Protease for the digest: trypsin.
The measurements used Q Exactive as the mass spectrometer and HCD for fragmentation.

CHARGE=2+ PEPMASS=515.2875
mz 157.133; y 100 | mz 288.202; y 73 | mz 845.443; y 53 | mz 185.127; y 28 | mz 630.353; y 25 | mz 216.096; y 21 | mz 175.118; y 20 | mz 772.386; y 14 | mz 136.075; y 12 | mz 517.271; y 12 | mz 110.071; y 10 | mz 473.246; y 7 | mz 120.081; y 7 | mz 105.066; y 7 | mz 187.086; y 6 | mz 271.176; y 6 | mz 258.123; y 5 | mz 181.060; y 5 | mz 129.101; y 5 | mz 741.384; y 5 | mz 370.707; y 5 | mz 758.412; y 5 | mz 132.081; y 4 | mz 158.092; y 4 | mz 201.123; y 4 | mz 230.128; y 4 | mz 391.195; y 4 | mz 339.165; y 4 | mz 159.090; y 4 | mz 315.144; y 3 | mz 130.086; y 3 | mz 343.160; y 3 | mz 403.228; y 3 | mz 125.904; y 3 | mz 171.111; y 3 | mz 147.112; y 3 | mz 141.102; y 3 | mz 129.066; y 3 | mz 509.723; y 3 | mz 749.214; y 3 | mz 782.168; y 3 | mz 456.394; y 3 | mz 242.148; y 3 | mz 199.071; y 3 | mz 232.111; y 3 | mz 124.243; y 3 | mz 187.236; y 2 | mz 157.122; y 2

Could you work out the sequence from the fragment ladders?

The neutral mass of the precursor (m/z 515.2875, 2+) is 1028.560 Da.

y ladder from the C-terminus, baseline water + proton = 19.018:
y1 175.118: +156.100 = R
y2 288.202: +113.084 = L/I
y3 403.228: +115.026 = D
y4 517.271: +114.043 = N
y5 630.353: +113.082 = L/I
y6 758.412: +128.059 = Q
y7 845.443: +87.031 = S
End of the y ladder to MH+: 184.12 = a gap, perhaps A + L/I

The steps fix [184.12]SQLNDLR, where a mass stands for residues that they leave open. I and L are not distinguished.

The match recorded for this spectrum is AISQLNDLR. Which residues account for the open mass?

184.12: AI, 184.121 by calculation
Total: 1028.561 Da calculated, 1028.560 Da from the precursor.

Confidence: confident, 99%
Labelled peaks: a2 = 157.133, y1-17 = 158.092, y1 = 175.118, b2 = 185.127, IS internal = 201.123, SQ internal = 216.096, QL internal = 242.148, y2-17 = 271.176, y2 = 288.202, LND internal = 343.160, y6-18^2 = 370.707, y3 = 403.228, y4 = 517.271, y5 = 630.353, y6-17 = 741.384, y6 = 758.412, y7 = 845.443